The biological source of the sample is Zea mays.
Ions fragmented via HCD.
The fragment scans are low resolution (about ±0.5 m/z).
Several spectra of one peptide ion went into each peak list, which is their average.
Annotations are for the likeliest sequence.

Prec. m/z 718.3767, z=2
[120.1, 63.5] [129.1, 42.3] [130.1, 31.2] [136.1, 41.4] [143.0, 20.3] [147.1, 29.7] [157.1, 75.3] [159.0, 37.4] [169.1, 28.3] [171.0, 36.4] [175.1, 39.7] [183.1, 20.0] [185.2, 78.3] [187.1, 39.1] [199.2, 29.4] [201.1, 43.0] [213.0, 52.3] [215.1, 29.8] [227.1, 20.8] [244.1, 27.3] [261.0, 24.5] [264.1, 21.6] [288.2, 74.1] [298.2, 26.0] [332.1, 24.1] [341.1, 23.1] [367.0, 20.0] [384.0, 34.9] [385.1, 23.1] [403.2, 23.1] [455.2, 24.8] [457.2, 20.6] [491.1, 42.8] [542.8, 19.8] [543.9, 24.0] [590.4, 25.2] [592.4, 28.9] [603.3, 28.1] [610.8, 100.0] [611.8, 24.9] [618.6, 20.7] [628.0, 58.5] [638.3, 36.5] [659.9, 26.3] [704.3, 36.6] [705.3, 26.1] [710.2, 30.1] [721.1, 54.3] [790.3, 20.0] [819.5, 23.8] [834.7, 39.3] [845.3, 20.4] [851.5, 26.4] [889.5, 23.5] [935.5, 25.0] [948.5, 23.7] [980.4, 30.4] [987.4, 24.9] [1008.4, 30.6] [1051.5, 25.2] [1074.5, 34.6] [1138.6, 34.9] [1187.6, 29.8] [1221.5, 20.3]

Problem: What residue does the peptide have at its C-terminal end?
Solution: R = arginine.

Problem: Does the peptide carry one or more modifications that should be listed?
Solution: Yes. The peptide carries the following: oxidation on M7.

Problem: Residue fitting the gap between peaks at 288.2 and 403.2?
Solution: It works out to 115.0, which fits aspartate (D) (residue mass 115.0).

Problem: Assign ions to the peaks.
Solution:
175.1  y1+
288.2  y2+
403.2  y3+
603.3  y5+
704.3  y6+
851.5  y7+
980.4  y8+
1051.5  y9+
1138.6  y10+
185.2  b2+
298.2  b3+
157.1  a2+ or y1-H2O+

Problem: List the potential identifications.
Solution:
  AILSAEM[Oxidation]TSIDIR - 99%